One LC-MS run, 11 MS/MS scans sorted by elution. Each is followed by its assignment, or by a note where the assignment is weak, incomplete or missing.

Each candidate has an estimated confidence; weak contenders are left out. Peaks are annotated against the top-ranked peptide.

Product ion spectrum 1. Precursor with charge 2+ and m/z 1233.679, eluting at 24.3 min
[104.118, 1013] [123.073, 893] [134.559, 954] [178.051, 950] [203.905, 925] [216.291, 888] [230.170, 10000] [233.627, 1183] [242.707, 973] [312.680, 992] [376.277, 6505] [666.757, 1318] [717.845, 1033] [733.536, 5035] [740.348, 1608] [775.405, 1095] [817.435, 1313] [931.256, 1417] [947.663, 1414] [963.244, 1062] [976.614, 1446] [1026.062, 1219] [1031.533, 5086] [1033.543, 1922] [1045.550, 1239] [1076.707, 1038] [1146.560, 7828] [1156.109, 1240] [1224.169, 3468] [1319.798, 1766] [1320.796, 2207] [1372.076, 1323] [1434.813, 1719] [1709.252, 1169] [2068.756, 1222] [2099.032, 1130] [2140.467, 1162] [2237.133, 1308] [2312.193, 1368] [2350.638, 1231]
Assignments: whole tag = 230.17 | y1 = 376.28 | y2 = 733.54 | b6 = 817.44 | y4 = 947.66 | b8 = 1031.53 | b15^2 = 1045.55 | y5 = 1076.71 | b9 = 1146.56 | parent-18^2 = 1224.17 | y7 = 1319.80 | y7 isotope = 1320.80 | y8 = 1434.81
Ranked matches:
#1 (tmt)-GETSGRVDDNEETIK(tmt)K(tmt) at M+1, probable
Bond coverage: 7 of 15
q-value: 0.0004
Species: Mus musculus
Neutral mass: 2465.343 Da (M+1 peak)
Residues whose order the peaks leave open: G1-R6, V7-D8, N10-E11, T13-I14

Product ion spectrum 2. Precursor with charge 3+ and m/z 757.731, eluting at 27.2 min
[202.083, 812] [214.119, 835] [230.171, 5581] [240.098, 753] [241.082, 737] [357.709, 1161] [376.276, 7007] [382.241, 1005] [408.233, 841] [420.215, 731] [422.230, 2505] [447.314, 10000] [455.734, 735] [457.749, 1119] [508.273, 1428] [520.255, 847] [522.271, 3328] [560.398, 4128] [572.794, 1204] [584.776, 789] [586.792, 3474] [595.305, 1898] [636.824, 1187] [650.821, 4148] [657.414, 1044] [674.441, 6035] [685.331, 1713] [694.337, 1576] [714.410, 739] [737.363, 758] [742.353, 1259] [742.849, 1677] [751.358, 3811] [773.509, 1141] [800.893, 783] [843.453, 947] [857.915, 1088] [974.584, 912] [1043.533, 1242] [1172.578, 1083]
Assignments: whole tag = 230.17 | b4^2 = 357.71 | y1 = 376.28 | b5^2 = 422.23 | b6^2 = 457.75 | b4 = 714.41 | b5 = 843.45
Ranked matches:
#1 (tmt)-RQAEEADEQAN(deam)AHLTK(tmt) at M+1, outside chance
#2 (tmt)-RQAEEADEQ(deam)ANAHLTK(tmt) at M+1, outside chance
Neutral mass: 2270.171 Da (M+1 peak)

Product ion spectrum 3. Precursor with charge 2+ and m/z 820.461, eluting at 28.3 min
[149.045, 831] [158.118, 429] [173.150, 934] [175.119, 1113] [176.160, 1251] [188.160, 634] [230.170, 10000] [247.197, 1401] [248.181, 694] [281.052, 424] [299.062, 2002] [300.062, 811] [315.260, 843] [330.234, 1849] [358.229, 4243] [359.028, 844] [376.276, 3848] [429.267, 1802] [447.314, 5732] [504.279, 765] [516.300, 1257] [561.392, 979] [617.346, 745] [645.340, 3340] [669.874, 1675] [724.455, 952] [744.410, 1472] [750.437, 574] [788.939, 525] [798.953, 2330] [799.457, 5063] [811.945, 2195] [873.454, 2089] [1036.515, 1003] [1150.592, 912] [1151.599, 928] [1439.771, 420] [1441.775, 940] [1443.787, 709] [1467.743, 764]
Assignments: whole tag = 230.17 | a1 = 330.23 | b1 = 358.23 | y1 = 376.28 | b2 = 429.27 | y2 = 447.31 | b3 = 516.30 | a4 = 617.35 | b4 = 645.34 | b5 = 744.41 | b6 = 873.45 | b7 = 1036.52
Ranked matches:
#1 (tmt)-QASEVEYRAK(tmt) at M+1, probable
Bond coverage: 9 of 9
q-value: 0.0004
Neutral mass: 1638.907 Da (M+1 peak)
Residues whose order the peaks leave open: none

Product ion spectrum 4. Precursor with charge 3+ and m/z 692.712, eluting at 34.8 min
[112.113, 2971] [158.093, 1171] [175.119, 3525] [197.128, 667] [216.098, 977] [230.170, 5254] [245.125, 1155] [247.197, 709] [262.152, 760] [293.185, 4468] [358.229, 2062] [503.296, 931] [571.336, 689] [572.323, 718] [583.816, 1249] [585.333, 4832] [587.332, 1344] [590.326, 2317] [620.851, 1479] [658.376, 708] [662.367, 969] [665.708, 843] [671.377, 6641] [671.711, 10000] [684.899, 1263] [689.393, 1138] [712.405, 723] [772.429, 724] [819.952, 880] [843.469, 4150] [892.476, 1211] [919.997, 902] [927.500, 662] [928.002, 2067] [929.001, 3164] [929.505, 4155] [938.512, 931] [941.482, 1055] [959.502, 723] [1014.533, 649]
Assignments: y1-17 = 158.09 | y1 = 175.12 | whole tag = 230.17 | y2-17 = 245.13 | y2 = 262.15 | b1 = 358.23 | y4 = 503.30 | b6^2 = 585.33 | y5 = 590.33 | b7^2 = 620.85 | parent-64^3 = 671.38 | parent-64^3 isotope = 671.71 | y6 = 689.39 | y7-64 = 772.43 | y8-64 = 843.47
Ranked matches:
#1 (tmt)-QLD(-h2o)EK(tmt)DAM(ox)VSQLSR, uncertain
#2 (tmt)-QLDEK(tmt)D(-h2o)AM(ox)VSQLSR, uncertain
#3 (tmt)-QLDE(-h2o)K(tmt)DAM(ox)VSQLSR, outside chance
Positional isomers that this scan does not fully resolve.
Species: Mus musculus
Neutral mass: 2075.114 Da

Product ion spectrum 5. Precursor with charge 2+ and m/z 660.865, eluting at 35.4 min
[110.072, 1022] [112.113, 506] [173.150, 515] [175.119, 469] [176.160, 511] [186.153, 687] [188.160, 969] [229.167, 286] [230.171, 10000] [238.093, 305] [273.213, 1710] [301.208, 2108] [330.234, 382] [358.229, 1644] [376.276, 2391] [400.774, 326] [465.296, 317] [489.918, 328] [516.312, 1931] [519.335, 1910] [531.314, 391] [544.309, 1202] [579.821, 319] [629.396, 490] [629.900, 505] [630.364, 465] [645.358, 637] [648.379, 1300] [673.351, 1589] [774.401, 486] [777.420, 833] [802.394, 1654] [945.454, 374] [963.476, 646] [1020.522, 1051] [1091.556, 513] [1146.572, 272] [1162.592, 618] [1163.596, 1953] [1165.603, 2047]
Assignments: whole tag = 230.17 | a1 = 273.21 | b1 = 301.21 | a2 = 330.23 | b2 = 358.23 | y1 = 376.28 | a3 = 516.31 | y2 = 519.34 | b3 = 544.31 | y3-18 = 630.36 | a4 = 645.36 | y3 = 648.38 | b4 = 673.35 | a5 = 774.40 | y4 = 777.42 | b5 = 802.39 | b6 = 945.45 | y6 = 1020.52
Ranked matches:
#1 (tmt)-AGWEEE(me)K(tmt), probable
Bond coverage: 6 of 6
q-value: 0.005
Species: Mus musculus
Neutral mass: 1319.715 Da
Residues whose order the peaks leave open: none

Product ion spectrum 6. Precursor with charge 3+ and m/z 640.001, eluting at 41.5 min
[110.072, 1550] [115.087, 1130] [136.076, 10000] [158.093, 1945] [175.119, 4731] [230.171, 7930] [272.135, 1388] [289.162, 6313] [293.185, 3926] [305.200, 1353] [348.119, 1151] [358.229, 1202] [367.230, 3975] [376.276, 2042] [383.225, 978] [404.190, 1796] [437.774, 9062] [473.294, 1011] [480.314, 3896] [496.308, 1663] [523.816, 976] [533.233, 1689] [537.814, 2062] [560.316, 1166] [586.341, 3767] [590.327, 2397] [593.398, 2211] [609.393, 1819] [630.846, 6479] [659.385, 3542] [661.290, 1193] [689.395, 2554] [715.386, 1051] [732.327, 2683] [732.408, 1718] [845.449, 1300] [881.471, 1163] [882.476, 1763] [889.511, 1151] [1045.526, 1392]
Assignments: immonium H = 110.07 | immonium Y = 136.08 | y1-17 = 158.09 | y1 = 175.12 | whole tag = 230.17 | y3-17 = 272.14 | y3 = 289.16 | b3^2 = 305.20 | b1 = 383.23 | y4 = 404.19 | b2 = 496.31 | y5 = 533.23 | b3 = 609.39 | y6 = 661.29 | y7 = 732.33
Ranked matches:
#1 (tmt)-H(ox)ILIYSDVAQEDGGR, uncertain
Neutral mass: 1916.981 Da

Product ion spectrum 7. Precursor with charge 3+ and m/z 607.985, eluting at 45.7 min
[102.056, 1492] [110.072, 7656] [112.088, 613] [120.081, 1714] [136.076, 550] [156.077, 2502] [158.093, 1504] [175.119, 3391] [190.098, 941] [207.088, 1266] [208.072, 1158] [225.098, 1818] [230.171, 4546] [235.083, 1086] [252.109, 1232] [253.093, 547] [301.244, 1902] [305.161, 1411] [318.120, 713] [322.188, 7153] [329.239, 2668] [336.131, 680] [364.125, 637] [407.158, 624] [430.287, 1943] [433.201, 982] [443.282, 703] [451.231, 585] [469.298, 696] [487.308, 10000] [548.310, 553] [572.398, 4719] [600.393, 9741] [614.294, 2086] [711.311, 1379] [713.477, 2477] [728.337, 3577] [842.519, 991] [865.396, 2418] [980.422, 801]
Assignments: immonium E = 102.06 | immonium H = 110.07 | immonium R-17 = 112.09 | immonium F = 120.08 | immonium Y = 136.08 | y1-17 = 158.09 | y1 = 175.12 | int N(deam)H-28 = 225.10 | whole tag = 230.17 | int HN = 252.11 | int N(deam)H = 253.09 | a1 = 301.24 | y2-17 = 305.16 | y2 = 322.19 | b1 = 329.24 | int NYE = 407.16 | b2 = 430.29 | y6^2 = 433.20 | y3 = 451.23 | b3-18 = 469.30 | b3 = 487.31 | a4 = 572.40 | b4 = 600.39 | y4 = 614.29 | y5-17 = 711.31 | b5 = 713.48 | y5 = 728.34 | b6 = 842.52 | y6 = 865.40 | y7 = 980.42
Ranked matches:
#1 (tmt)-VTGLLEN(deam)HNYEFR, secure
Bond coverage: 12 of 12
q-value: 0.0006
Species: Mus musculus
Neutral mass: 1820.933 Da
Residues whose order the peaks leave open: none

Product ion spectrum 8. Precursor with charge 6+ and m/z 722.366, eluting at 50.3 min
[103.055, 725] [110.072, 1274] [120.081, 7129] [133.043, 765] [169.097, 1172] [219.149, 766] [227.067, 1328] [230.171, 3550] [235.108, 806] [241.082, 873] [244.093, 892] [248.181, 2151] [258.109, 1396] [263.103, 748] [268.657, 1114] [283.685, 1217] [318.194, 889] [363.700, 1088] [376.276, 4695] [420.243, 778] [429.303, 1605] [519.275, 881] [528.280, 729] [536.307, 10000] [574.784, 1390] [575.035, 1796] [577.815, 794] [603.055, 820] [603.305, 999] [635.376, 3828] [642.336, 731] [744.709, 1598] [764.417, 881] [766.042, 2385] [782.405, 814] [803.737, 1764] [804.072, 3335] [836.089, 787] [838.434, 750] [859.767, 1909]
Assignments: immonium H = 110.07 | immonium F = 120.08 | immonium C(cam) = 133.04 | int PA = 169.10 | whole tag = 230.17 | int DF-28 = 235.11 | int DQ = 244.09 | int QE = 258.11 | int DF = 263.10 | y2^2 = 268.66 | y3^2 = 318.19 | y1 = 376.28 | y2-17 = 519.28 | y2 = 536.31 | y3 = 635.38 | y4 = 764.42 | b16^3 = 766.04 | b17^3 = 803.74 | b17^3 isotope = 804.07 | b18^3 = 836.09 | b19^3 = 859.77
Ranked matches:
#1 (tmt)-K(tmt)AHC(cam)LSEVEHDTM(ox)PADLPAIAADFVEDQEVC(cam)K(tmt), outside chance
Neutral mass: 4328.152 Da

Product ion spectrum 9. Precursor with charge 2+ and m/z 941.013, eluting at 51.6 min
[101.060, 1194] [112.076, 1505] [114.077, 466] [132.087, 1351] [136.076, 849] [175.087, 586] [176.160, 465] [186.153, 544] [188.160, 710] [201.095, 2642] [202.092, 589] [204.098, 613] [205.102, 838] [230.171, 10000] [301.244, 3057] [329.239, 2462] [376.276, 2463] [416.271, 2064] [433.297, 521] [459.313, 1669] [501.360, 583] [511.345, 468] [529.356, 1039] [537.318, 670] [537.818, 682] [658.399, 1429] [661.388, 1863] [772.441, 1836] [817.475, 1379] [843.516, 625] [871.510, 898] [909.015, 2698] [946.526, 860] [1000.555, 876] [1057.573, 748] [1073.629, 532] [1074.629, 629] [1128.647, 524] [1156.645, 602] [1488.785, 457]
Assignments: whole tag = 230.17 | a1 = 301.24 | b1 = 329.24 | y1 = 376.28 | b2 = 416.27 | y2-64 = 459.31 | a3 = 501.36 | b3-18 = 511.35 | b3 = 529.36 | b4 = 658.40 | y3-64 = 661.39 | b5 = 772.44 | y5-64 = 817.48 | a6 = 843.52 | b6 = 871.51 | parent-64^2 = 909.02 | y6-64 = 946.53 | b7 = 1000.56 | b8 = 1057.57 | a9 = 1128.65 | b9 = 1156.65 | y11-64 = 1488.79
Ranked matches:
#1 (tmt)-VSLENVEGVW(ox)M(ox)K(tmt), probable
Bond coverage: 10 of 11
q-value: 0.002
Species: Mus musculus
Neutral mass: 1880.011 Da
Residues whose order the peaks leave open: W10-M11

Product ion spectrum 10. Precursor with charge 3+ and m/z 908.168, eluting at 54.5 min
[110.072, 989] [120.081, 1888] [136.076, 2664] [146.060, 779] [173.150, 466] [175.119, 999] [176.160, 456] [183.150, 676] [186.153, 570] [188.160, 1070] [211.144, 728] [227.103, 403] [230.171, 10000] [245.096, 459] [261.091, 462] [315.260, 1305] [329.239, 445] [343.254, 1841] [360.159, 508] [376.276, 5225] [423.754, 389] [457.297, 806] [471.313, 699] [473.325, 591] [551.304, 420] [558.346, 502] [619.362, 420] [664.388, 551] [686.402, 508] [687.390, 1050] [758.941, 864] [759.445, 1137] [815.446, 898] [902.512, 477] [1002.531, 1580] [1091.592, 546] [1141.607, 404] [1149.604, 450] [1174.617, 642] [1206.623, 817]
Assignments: immonium Y = 136.08 | whole tag = 230.17 | a1 = 315.26 | b1 = 343.25 | int PM(diox)V = 360.16 | y1 = 376.28 | b2 = 457.30 | b3 = 558.35 | y4 = 619.36 | b4 = 686.40 | y12^2 = 758.94 | y12^2 isotope = 759.45 | b5 = 815.45 | b7 = 1091.59 | b8 = 1206.62
Ranked matches:
#1 (tmt)-INTQEYLDVLGRPM(diox)VLAGDK(tmt), outside chance
Neutral mass: 2721.482 Da

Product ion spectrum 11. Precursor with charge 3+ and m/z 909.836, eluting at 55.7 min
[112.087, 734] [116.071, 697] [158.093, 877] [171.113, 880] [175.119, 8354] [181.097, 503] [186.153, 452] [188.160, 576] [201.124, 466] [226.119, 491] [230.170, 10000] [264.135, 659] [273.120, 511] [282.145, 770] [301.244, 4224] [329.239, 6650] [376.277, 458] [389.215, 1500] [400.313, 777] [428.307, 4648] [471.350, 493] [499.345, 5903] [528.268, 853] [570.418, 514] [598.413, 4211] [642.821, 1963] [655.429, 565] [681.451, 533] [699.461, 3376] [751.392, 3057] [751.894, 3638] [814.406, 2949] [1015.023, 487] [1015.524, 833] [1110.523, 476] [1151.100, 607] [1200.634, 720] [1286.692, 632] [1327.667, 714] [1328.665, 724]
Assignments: immonium R-17 = 112.09 | y1-17 = 158.09 | int VA = 171.11 | y1 = 175.12 | int VT = 201.12 | int PQ = 226.12 | whole tag = 230.17 | y2-17 = 273.12 | a1 = 301.24 | b1 = 329.24 | y3 = 389.22 | a2 = 400.31 | b2 = 428.31 | a3 = 471.35 | b3 = 499.35 | int PTTLD = 528.27 | a4 = 570.42 | b4 = 598.41 | y10-17^2 = 642.82 | b5-18 = 681.45 | b5 = 699.46 | y12^2 = 751.39 | y12^2 isotope = 751.89 | y7 = 814.41 | y17^2 = 1015.02 | y17^2 isotope = 1015.52
Ranked matches:
#1 (tmt)-VVAVTPTTLDLSW(diox)LRPQAEVDR, outside chance
Neutral mass: 2726.486 Da

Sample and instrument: This sample is of Mus musculus origin. Sample conditions: strain: C57BL/6 background; material: tibialis anterior muscle; health: mixed: healthy and Duchenne muscular dystrophy models; time: 16 weeks of age; multiplexed genotypes: wild type, mdx, mdx52 (3 mice each); fraction: IEF fraction 52. The peptides come from proteins digested with trypsin. How were the spectra acquired? On Q Exactive, using HCD.